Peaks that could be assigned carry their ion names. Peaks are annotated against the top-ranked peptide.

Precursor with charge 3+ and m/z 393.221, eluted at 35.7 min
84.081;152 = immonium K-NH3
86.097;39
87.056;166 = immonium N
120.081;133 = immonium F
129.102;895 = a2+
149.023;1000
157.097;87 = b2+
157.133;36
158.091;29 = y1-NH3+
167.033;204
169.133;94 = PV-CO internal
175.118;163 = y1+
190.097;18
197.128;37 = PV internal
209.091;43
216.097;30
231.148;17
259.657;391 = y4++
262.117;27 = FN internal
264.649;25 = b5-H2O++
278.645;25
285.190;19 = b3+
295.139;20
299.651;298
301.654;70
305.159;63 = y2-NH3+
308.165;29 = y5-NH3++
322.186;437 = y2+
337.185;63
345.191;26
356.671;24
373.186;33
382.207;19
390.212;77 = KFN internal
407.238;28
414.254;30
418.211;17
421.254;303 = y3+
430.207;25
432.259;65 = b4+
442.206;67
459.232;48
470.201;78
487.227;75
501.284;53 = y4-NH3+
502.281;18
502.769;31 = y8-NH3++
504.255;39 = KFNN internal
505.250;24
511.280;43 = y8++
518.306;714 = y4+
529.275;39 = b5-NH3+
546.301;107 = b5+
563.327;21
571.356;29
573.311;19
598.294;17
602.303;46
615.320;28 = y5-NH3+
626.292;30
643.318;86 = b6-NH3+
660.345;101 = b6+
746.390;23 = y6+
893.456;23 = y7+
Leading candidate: GVKFNNPVFR
Estimated probability: 99%
Mods: none; Molecular formula: C55H84N16O13; Monoisotopic mass: 1176.6404 Da; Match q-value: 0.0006; From protein: E3 ubiquitin-protein ligase RNF31 (RNF31, Q96EP0); Species: Homo sapiens; Measured neutral mass: 1176.641 Da; Order not shown by the fragments: G1-V2

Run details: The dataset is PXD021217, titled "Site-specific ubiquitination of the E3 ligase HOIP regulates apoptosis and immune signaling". The sample was prepared from Homo sapiens. The sample: strain: HEK293T; material: cells; extract: GST-linear TUBE pulldown, in-gel tryptic digest. For digestion, trypsin was used. Peptides were fragmented with HCD and the spectra were recorded on Q Exactive.